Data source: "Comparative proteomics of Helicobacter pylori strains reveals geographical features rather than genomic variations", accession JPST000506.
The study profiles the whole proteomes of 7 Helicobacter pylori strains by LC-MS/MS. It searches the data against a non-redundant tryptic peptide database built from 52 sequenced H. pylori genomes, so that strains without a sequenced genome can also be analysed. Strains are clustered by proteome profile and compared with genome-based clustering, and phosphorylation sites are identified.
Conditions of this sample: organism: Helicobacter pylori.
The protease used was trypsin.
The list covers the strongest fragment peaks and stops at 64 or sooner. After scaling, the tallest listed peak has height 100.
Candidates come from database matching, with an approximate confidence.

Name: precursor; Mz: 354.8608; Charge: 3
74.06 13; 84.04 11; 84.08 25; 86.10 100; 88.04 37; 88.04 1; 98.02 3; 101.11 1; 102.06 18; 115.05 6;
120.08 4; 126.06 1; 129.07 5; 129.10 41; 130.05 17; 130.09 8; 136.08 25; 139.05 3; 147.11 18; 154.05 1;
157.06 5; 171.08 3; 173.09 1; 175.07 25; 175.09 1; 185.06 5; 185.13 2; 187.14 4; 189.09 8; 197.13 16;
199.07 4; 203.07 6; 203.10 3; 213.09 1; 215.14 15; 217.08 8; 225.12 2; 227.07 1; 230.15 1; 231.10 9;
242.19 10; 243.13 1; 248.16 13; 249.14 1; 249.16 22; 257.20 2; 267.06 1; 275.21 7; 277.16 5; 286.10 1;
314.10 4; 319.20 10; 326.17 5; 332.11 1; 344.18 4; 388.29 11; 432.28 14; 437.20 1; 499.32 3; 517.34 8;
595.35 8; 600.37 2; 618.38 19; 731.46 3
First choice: DSEITELKK
Probability: 99%
PTMs: none; Formula: C45H79N11O18; Error: +0.1 ppm; Precursor neutral mass: 1061.561 Da
Assignments: 74.06 [y1^2+]; 84.04 [imm E-18]; 84.08 [imm K-17]; 86.10 [imm L/I]; 88.04 [a1]; 101.11 [imm K]; 102.06 [imm E]; 129.10 [y1-18]; 130.09 [y1-17]; 147.11 [y1]; 175.07 [a2]; 185.06 [b2-18]; 187.14 [int. IT-28]; 189.09 [int. SE-28]; 197.13 [int. IT-18]; 199.07 [int. SE-18]; 203.07 [b2]; 203.10 [int. TE-28]; 213.09 [int. TE-18]; 215.14 [int. IT]; 217.08 [int. SE]; 225.12 [int. EI-18]; 231.10 [int. TE]; 242.19 [int. LK]; 243.13 [int. EI]; 257.20 [y2-18]; 275.21 [y2]; 314.10 [b3-18]; 326.17 [int. EIT-18]; 332.11 [b3]; 344.18 [int. EIT]; 388.29 [y3]; 499.32 [y4-18]; 517.34 [y4]; 600.37 [y5-18]; 618.38 [y5]; 731.46 [y6]